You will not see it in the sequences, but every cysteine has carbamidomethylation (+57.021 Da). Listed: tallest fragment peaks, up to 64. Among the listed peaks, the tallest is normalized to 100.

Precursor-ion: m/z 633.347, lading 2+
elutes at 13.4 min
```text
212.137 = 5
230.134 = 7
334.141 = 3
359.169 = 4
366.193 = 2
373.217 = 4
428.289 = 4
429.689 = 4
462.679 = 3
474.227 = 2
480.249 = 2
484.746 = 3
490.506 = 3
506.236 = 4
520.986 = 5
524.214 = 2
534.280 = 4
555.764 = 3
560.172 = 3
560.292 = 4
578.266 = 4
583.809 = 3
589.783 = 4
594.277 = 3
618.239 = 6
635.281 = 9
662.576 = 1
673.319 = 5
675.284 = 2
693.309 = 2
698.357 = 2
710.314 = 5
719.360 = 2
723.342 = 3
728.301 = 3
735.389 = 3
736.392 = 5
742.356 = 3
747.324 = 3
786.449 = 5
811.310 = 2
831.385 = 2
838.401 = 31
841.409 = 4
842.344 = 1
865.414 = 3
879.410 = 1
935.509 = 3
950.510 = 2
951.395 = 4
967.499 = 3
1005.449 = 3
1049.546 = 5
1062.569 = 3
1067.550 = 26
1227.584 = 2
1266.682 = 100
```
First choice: VVTKPFNFEGK - 0.99
Modifications: none
Molecular formula: C60H92N14O16
Cleavages seen: 7 of 10
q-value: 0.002
Observed mass: 1264.679 Da
Order not fixed by the main ion series: T3-K4, P5-F6, F8-E9
Peaks accounted for: 480.249 -> y4, 594.277 -> y5, 838.401 -> y7, 1067.550 -> y9, 534.280 -> y9++, 583.809 -> y10++, 428.289 -> b4, 786.449 -> b7, 1062.569 -> b9, 560.292 -> b10++, 723.342 -> y6-H2O, 1049.546 -> y9-H2O, 334.141 -> internal FEG, 359.169 -> internal PFN, 506.236 -> internal PFNF, 635.281 -> internal PFNFE

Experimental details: Cleaved with trypsin. Spectrometer: timsTOF Pro.